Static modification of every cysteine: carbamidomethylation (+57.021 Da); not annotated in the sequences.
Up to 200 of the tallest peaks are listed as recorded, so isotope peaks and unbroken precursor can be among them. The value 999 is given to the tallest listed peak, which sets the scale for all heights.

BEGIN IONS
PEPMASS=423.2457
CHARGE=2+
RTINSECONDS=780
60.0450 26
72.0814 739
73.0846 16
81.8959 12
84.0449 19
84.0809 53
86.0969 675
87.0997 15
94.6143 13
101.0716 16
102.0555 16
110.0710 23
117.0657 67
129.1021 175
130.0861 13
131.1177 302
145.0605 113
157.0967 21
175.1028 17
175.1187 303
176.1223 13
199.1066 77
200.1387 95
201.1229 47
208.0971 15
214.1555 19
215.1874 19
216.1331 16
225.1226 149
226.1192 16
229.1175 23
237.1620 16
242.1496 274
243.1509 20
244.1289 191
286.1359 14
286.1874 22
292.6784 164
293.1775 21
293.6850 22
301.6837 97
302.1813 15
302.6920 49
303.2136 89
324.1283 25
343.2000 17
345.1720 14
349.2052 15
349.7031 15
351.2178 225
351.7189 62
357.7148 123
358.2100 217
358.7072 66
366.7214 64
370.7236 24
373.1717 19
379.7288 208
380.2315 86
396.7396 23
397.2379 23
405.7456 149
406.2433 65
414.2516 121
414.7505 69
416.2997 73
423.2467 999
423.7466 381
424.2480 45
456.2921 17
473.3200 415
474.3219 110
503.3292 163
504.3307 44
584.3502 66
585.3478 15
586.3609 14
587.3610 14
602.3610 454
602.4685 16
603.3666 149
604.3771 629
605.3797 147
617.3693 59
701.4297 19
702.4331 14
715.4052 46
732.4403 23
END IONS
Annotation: 175.1187 (y1) | 303.2136 (y2) | 416.2997 (y3) | 473.3200 (y4) | 237.1620 (y4 2+) | 602.3610 (y5) | 301.6837 (y5 2+) | 701.4297 (y6) | 351.2178 (y6 2+) | 379.7288 (y7 2+) | 145.0605 (b2) | 244.1289 (b3) | 373.1717 (b4) | 286.1874 (y2-NH3) | 456.2921 (y4-NH3) | 584.3502 (y5-H2O) | 292.6784 (y5-H2O 2+) | 370.7236 (y7-H2O 2+) | 226.1192 (b3-H2O) | 60.0450 (a1) | 117.0657 (a2) | 216.1331 (a3) | 423.2467 (precursor 2+) | 129.1021 (internal-GV-CO) | 157.0967 (internal-GV) | 201.1229 (internal-VE-CO) | 229.1175 (internal-VE) | 72.0814 (imm. V) | 84.0449 (imm. E-H2O) | 84.0809 (imm. K-NH3) | 86.0969 (imm. L/I) | 102.0555 (imm. E) | 73.0846 (imm. V M+1) | 87.0997 (imm. L/I M+1) | 176.1223 (y1 M+1) | 293.1775 (y5-H2O 2+ M+1) | 351.7189 (y6 2+ M+1) | 380.2315 (y7 2+ M+1) | 423.7466 (precursor 2+ M+1) | 424.2480 (precursor 2+ M+2) | 474.3219 (y4 M+1) | 603.3666 (y5 M+1) | 702.4331 (y6 M+1)
Assignment: SGVEGLKR
Certainty: almost certain
Other contenders: n/a
Modifications: none; Elemental formula: C35H64N12O12; Mass error: +0.2 ppm; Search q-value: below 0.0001; Protein: Trifunctional purine biosynthetic protein adenosine-3 (A0A7M7G3M4); Location: 847-854; Species: Nasonia vitripennis; Residues whose order the peaks leave open: none
Probable second peptide in the scan: LQTSIKR (2+), giving 242.1496 (b2) | 343.2000 (b3) | 503.3292 (y4) | 604.3771 (y5) | 732.4403 (y6)

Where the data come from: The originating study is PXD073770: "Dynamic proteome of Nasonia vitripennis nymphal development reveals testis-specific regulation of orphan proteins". Source organism: Nasonia vitripennis. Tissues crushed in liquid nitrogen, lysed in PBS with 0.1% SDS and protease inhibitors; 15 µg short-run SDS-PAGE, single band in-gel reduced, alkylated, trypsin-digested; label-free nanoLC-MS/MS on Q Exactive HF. Peptides were generated by digestion with trypsin. The instrument in this experiment was Q Exactive HF.